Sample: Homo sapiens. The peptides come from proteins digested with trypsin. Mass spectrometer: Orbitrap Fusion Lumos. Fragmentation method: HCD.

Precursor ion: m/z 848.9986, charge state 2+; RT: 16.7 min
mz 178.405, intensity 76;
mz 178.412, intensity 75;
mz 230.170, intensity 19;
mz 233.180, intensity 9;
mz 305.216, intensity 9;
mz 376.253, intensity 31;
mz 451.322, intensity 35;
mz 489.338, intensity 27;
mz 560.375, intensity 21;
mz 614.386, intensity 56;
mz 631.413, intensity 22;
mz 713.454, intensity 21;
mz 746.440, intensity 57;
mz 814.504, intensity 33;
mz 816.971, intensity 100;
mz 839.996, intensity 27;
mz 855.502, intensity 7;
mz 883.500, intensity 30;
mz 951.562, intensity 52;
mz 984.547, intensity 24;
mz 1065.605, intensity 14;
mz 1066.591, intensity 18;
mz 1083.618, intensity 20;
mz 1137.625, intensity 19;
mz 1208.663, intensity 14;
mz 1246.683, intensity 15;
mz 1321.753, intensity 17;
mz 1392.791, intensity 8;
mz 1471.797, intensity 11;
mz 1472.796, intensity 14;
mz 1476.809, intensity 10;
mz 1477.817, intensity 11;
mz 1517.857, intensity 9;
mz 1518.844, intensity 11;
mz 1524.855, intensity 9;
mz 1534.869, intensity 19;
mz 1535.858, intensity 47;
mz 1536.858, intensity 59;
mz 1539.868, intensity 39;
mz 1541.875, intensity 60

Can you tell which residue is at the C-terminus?
Lysine, K.

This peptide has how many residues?
10 residues.

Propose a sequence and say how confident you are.
(tmtpro)-ALAADHTVYK(tmtpro), probability 99%

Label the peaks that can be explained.
| m/z | ion |
|---|---|
| 746.440 | b5 |
| 614.386 | y2 |
| 951.562 | y5 |
| 451.322 | y1 |
| 814.504 | y4 |
| 376.253 | b1 |
| 883.500 | b6 |
| 839.996 | parent-H2O^2+ |
| 489.338 | b2 |
| 984.547 | b7 |
| 631.413 | b4 |
| 560.375 | b3 |
| 713.454 | y3 |
| 1083.618 | b8 |
| 1137.625 | y7 |
| 1066.591 | y6 |
| 1321.753 | y9 |
| 1246.683 | b9 |
| 1065.605 | b8-H2O |
| 1208.663 | y8 |
| 305.216 | intact tag |
| 855.502 | a6 |

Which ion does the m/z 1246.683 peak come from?
That's b9 at m/z 1246.683, in other words the first 9 residues (ALAADHTVY), charge 1+.

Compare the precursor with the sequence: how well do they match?
Calculated m/z 848.9975 implies an error of +1.3 ppm.